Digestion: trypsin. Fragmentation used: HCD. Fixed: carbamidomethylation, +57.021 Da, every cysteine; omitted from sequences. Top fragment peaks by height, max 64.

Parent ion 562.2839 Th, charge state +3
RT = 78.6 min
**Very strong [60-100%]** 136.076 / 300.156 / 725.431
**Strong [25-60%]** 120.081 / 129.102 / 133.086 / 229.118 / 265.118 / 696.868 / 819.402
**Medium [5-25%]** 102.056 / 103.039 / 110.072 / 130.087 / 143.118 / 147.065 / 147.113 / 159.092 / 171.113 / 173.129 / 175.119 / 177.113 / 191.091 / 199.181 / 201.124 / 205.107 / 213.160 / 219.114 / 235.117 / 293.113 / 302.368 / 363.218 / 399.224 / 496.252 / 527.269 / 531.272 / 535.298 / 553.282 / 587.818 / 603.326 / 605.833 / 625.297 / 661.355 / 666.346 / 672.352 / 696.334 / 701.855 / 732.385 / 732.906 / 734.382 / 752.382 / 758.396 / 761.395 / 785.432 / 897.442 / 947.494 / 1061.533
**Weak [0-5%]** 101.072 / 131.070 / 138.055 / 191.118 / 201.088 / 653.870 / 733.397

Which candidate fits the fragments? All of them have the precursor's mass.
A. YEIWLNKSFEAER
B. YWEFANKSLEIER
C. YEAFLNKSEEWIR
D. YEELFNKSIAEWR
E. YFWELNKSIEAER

(C)

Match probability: 0.99
Matched peaks:
y1	175.119
y4	603.326
y6	819.402
y7	947.494
y8	1061.533
y8++	531.272
y9++	587.818
y10++	661.355
y11++	696.868
y12++	761.395
b2	293.113
y12-H2O++	752.382
a2	265.118
E immonium	102.056
F immonium	120.081
Y immonium	136.076
W immonium	159.092